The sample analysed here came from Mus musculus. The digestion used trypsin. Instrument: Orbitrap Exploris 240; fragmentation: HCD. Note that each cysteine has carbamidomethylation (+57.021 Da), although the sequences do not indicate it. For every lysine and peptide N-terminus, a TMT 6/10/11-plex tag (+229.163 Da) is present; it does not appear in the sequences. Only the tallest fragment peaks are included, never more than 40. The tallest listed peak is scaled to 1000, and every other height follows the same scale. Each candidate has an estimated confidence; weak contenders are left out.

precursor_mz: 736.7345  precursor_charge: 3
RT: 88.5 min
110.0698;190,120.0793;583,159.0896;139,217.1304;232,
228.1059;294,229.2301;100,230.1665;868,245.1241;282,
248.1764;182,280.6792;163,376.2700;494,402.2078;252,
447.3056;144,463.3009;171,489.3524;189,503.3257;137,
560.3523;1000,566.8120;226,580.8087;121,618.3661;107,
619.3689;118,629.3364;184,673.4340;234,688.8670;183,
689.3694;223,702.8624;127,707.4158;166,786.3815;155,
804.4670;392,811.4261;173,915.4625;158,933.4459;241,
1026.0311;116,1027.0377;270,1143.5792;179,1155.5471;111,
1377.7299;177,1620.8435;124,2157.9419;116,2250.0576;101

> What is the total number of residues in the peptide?
It contains 15 residues.

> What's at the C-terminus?
Lysine, symbol K.

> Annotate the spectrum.
120.0793 is immonium F, 217.1304 is internal FP-CO, 230.1665 is tag ion, 245.1241 is internal FP, 280.6792 is y3++, 376.2700 is y1, 402.2078 is b5++, 463.3009 is y2, 560.3523 is y3, 580.8087 is b8++, 629.3364 is b9++, 702.8624 is b10++, 707.4158 is y4, 786.3815 is b5-NH3, 804.4670 is y5, 933.4459 is b6-NH3, 1143.5792 is b8-NH3

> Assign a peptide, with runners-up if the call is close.
SESNRFPLPFPFPSK (prob. 99%)